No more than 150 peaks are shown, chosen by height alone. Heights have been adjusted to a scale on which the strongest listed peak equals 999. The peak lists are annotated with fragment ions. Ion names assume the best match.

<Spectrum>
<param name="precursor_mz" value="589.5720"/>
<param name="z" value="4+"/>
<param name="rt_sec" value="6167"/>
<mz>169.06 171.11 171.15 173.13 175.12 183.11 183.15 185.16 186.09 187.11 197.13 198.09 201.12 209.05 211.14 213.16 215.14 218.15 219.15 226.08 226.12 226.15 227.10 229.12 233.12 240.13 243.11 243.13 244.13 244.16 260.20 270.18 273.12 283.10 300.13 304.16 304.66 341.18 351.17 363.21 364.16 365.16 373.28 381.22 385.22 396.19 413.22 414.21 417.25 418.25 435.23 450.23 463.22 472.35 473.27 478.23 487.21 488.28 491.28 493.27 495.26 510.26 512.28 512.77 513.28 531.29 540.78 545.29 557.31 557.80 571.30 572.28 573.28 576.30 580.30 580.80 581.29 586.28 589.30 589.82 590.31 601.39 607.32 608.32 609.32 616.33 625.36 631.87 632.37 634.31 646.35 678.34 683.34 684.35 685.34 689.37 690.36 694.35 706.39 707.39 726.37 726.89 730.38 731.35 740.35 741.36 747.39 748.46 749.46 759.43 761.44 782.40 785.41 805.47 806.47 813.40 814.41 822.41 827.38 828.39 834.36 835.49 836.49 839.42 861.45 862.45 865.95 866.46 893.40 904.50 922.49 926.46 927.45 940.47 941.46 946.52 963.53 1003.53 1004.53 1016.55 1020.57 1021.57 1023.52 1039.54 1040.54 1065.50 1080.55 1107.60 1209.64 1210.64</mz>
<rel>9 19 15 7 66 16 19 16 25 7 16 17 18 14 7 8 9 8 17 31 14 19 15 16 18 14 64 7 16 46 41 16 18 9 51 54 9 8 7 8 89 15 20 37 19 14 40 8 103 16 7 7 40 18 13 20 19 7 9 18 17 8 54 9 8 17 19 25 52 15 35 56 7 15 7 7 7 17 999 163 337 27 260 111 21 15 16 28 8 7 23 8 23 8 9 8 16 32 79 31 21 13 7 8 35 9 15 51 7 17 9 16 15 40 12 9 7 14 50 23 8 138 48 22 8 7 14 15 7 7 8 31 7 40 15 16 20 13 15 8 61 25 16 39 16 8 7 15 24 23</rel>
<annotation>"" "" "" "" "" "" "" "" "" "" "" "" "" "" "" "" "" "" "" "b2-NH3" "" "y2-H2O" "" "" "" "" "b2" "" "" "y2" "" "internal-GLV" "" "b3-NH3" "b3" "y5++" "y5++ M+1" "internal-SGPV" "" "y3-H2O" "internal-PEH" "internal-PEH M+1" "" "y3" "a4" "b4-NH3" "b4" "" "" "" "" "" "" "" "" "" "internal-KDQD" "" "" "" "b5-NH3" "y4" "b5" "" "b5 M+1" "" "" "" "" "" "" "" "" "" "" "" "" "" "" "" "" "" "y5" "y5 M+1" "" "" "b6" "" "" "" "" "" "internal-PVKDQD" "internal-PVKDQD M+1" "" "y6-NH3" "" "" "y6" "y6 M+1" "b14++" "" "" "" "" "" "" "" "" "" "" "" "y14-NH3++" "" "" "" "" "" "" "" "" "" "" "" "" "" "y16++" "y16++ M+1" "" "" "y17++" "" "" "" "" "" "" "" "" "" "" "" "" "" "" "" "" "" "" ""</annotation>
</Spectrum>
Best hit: NQGLVISGPVKDQDVVVPEHPK, 0.99
Mods: none
Chemical formula: C104H171N29O33
Precursor mass error: -0.2 ppm
Share of listed intensity explained: 25%
Bond coverage: 11 of 21
Order taken from the database: N1-Q2, S7-D14, P21-K22

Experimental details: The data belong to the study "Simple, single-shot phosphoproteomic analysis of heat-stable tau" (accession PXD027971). The study covers Macaca mulatta and Rattus norvegicus. Digestion of the proteins employed trypsin. Source instrument: Q Exactive.